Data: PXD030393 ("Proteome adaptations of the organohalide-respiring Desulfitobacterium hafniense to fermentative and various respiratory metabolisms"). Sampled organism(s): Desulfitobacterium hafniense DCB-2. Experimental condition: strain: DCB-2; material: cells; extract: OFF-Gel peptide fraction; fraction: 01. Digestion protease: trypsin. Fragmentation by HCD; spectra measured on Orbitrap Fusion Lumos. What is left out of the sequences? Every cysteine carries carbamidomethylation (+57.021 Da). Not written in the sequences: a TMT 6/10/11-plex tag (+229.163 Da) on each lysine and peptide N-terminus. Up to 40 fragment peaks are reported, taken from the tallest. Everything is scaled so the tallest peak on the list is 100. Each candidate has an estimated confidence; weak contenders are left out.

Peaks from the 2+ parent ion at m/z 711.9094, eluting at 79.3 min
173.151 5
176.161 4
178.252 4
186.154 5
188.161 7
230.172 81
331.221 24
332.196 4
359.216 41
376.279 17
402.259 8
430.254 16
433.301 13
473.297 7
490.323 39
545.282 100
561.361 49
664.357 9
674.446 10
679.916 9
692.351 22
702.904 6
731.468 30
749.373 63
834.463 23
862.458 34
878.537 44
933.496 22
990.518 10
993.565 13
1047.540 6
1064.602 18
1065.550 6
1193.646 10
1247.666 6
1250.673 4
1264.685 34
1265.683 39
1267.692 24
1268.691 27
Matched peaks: y1+ +K (376.279), y2+ +G (433.301), y3+ +G (490.323), y4+ +A (561.361), y5+ +I (674.446), y6+ +G (731.468), y7+ +F (878.537), y8+ +D (993.565), y9+ +A (1064.602), b1+ +E (359.216), b2+ +A (430.254), b3+ +D (545.282), b4+ +F (692.351), b5+ +G (749.373), b6+ +I (862.458), b7+ +A (933.496), b8+ +G (990.518), b9+ +G (1047.540), y3-NH3+ (473.297), a1+ (331.221), a2+ (402.259), a4+ (664.357), a6+ (834.463), precursor-H2O++ (702.904), tag ion (230.172)
Best match: EADFGIAGGK 0.99
Modified residues: only the fixed ones
Formula: C58[13C]8H105N13[15N]2O19
Monoisotopic mass: 1421.7920 Da
Share of listed intensity explained: 79%
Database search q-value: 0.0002
Species: Desulfitobacterium hafniense
Neutral mass: 1421.804 Da